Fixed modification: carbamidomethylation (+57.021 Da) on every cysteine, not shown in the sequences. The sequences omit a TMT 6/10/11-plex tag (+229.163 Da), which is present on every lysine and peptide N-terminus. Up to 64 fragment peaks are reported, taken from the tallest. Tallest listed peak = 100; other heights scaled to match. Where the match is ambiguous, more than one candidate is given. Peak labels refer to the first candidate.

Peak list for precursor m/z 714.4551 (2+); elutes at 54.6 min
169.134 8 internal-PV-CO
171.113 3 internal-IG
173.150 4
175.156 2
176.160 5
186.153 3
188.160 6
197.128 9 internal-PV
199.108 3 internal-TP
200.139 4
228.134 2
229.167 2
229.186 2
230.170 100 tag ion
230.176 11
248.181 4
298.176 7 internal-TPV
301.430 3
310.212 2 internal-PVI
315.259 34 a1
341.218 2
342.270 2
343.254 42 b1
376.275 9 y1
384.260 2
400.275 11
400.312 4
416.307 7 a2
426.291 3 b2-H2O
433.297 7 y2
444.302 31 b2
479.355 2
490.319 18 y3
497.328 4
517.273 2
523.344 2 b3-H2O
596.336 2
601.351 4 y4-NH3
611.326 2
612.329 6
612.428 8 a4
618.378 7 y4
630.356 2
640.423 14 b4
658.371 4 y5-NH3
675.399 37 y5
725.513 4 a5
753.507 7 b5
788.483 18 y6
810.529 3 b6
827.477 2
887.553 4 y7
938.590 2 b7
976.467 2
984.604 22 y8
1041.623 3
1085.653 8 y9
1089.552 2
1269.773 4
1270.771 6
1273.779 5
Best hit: ITPVIGQGGK
Estimated confidence: very strong
PTMs: only the fixed ones; Chemical formula: C59[13C]8H116N14[15N]2O17; Error: +3.0 ppm; Share of listed intensity explained: 80%; Cleavages seen: 9 of 9; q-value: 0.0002; Protein's organism: Mus musculus; Observed mass: 1426.896 Da

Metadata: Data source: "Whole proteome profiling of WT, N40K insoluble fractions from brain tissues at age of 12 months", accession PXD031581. Material from Mus musculus was analysed. The enzyme used for digestion was trypsin. Fragmentation: HCD; instrument: Q Exactive HF.